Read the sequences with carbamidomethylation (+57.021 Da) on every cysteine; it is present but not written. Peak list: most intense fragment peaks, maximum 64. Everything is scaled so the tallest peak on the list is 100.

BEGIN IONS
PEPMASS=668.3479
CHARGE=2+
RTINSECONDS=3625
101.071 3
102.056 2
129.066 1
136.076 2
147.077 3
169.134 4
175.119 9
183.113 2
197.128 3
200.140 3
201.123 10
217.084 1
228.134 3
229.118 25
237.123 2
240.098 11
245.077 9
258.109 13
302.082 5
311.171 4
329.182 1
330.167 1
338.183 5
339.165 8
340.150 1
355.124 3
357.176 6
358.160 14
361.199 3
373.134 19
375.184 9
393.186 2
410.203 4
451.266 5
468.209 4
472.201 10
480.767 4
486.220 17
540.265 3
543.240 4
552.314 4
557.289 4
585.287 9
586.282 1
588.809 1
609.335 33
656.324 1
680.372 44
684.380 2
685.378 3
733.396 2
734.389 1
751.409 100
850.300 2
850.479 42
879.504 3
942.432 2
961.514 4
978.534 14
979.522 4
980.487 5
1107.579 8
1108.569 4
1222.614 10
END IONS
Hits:
- IDEQVAAGTLYR (0.99)
Calculated monoisotopic mass: 1334.6830 Da; Error: -1.3 ppm; Cleavages seen: 11 of 11; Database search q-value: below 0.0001; Species: Liquorilactobacillus hordei
Assignments:
ion	m/z
immonium Q	101.071
immonium E	102.056
int AG	129.066
immonium Y	136.076
y1	175.119
int QV-28	200.140
a2	201.123
int DE-28	217.084
int QV	228.134
b2	229.118
int EQ-18	240.098
int DE	245.077
int EQ	258.109
a3	330.167
y2	338.183
int EQV-18	339.165
b3-18	340.150
int DEQ-18	355.124
int EQV	357.176
b3	358.160
int DEQ	373.134
y3	451.266
b4-18	468.209
int DEQV	472.201
y9-18^2	480.767
b4	486.220
y4	552.314
a5	557.289
b5	585.287
y5	609.335
b6	656.324
y6	680.372
y7-18	733.396
y7-17	734.389
y7	751.409
y8	850.479
y9-17	961.514
y9	978.534
y10	1107.579
y11	1222.614

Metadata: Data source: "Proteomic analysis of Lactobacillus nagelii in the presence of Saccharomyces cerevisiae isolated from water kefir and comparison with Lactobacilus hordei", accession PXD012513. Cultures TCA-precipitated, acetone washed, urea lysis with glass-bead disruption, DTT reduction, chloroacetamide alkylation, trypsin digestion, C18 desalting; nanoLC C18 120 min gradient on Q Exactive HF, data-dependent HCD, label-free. Experimental condition: organism: Liquorilactobacillus hordei; strain: TMW 1.1822; material: whole culture cells; treatment: none (single culture); time: 10 hour; medium: water kefir medium. The protein sample was treated with trypsin for digestion. Recorded with HCD fragmentation (instrument: Q Exactive HF).